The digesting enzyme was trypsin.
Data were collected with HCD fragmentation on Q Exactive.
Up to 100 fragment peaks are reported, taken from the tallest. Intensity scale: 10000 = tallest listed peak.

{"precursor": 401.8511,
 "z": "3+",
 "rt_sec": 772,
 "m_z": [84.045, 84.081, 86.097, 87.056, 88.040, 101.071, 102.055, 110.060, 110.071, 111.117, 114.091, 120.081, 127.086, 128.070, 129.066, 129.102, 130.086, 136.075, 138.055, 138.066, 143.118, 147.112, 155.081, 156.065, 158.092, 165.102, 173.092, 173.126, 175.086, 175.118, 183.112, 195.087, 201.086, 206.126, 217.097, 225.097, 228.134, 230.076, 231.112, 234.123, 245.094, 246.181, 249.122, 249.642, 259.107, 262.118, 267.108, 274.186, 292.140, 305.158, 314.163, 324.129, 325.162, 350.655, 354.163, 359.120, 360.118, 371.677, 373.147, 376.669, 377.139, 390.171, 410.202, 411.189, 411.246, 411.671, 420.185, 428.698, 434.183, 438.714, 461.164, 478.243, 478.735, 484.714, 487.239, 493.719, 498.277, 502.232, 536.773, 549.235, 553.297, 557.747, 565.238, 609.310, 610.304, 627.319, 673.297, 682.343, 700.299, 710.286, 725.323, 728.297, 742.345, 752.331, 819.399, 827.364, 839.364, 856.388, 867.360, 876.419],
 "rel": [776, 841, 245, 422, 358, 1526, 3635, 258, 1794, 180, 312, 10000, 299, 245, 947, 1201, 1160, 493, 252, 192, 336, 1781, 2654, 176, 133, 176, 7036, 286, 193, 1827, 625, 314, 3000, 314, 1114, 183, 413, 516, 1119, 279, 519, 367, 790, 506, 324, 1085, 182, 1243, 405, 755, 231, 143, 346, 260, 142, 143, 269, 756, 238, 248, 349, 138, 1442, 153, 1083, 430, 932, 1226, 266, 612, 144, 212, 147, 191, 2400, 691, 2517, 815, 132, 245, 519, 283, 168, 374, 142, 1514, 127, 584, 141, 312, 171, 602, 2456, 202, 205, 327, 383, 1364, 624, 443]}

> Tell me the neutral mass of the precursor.
Multiplying (m/z − 1.00728) by 3 gives a neutral mass of 1202.531 Da.

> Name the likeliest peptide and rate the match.
AEFNDESHVR
ID confidence: 0.99

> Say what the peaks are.
120.08 Imm-F, 173.09 a2, 102.06 Imm-E, 201.09 b2, 498.28 y4, 742.35 y6, 175.12 y1, 110.07 Imm-H, 627.32 y5, 856.39 y7, 274.19 y2, 428.70 y7++, 262.12 int(FN), 411.25 y3, 420.19 y7-NH3++, 502.23 y8++, 84.05 Imm-E-H2O, 371.68 y6++, 305.16 y5-H2O++, 493.72 y8-NH3++, 230.08 int(ND), 249.64 y4++, 87.06 Imm-N, 839.36 y7-NH3, 609.31 y5-H2O, 88.04 Imm-D, 206.13 y3++, 557.75 y9-H2O++, 234.12 int(FN-CO), 314.16 y5++, 225.10 int(SH), 725.32 y6-NH3, 359.12 int(NDE), 158.09 y1-NH3
Probably mixed in: GAVPGHEGSYVK, charge 3, m/z 400.87; its peaks: 129.07 b2, 147.11 y1, 228.13 b3, 246.18 y2, 553.30 y5, 682.34 y6, 819.40 y7, 876.42 y8